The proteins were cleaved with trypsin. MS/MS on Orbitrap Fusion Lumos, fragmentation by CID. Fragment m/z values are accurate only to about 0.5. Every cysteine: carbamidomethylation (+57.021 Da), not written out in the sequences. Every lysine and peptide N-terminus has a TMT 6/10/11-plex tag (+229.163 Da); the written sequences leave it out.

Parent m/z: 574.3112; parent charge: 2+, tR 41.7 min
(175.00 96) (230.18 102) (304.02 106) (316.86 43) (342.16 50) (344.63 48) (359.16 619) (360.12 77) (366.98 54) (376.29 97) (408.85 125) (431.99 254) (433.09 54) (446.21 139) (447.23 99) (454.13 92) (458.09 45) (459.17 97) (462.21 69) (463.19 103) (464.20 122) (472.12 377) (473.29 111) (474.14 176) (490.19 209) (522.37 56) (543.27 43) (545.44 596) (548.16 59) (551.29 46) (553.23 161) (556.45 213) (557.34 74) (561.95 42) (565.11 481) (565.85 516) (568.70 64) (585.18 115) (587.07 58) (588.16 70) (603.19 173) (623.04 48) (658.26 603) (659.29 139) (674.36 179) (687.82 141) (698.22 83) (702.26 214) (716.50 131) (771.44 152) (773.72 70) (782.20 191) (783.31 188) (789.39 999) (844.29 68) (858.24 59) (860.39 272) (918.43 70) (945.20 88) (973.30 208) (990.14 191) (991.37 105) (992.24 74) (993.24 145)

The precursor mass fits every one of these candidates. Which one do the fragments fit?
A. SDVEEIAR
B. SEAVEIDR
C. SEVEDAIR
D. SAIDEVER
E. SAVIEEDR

Result: C, SEVEDAIR.

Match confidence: high
Fragment annotation: 789.39 b5, 359.16 y3, 545.44 b3, 565.11 precursor-H2O^2, 860.39 b6, 702.26 y6, 973.30 b7, 674.36 b4, 474.14 y4, 603.19 y5, 771.44 b5-H2O, 446.21 b2, 585.18 y5-H2O, 175.00 y1, 360.12 y3 13C, 342.16 y3-NH3